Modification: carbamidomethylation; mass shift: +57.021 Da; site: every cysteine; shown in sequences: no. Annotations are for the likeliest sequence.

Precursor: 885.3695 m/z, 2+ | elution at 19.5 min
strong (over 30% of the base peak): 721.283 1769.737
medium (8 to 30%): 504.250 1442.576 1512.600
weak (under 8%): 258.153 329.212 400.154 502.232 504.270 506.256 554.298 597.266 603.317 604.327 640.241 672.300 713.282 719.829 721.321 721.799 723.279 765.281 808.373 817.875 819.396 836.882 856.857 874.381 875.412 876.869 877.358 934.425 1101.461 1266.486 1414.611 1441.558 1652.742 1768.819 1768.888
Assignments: 504.25 -> y4, 603.32 -> y5, 819.40 -> y7, 934.43 -> y8, 1441.56 -> y12, 721.28 -> y12^2+, 1512.60 -> y13, 856.86 -> y15^2+, 554.30 -> b6, 1266.49 -> b12, 502.23 -> y9-H3PO4^2+, 672.30 -> y12-H3PO4^2+, 1414.61 -> y13-H3PO4, 876.87 -> precursor-NH3^2+, 1769.74 -> precursor
Interpretation: GSLAPQDS[+79.9663]DSEVSQNR [99%]
Mods: phosphorylation on S8 | Elemental formula: C66H109N22O33P | Calculated monoisotopic mass: 1768.7265 Da | Explained intensity: 70% | Backbone bonds with an ion: 8 of 15 | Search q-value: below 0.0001 | Protein match: Tyrosine-protein phosphatase non-receptor type 3 (PTPN3, P26045) | Residues: 418-433 | Protein's organism: Homo sapiens | Measured neutral mass: 1768.724 Da | Residues the ladder does not order: S2-L3, P5-Q6, D7-S8, S10-E11, S13-R16

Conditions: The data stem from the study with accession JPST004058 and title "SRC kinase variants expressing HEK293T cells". Sample source (organism): Homo sapiens. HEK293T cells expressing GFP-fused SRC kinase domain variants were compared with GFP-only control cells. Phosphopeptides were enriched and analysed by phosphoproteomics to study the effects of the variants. Recorded for this sample: strain: HEK293T; material: cell lysate; extract: TiO2 phosphopeptide enrichment. enzyme=trypsin.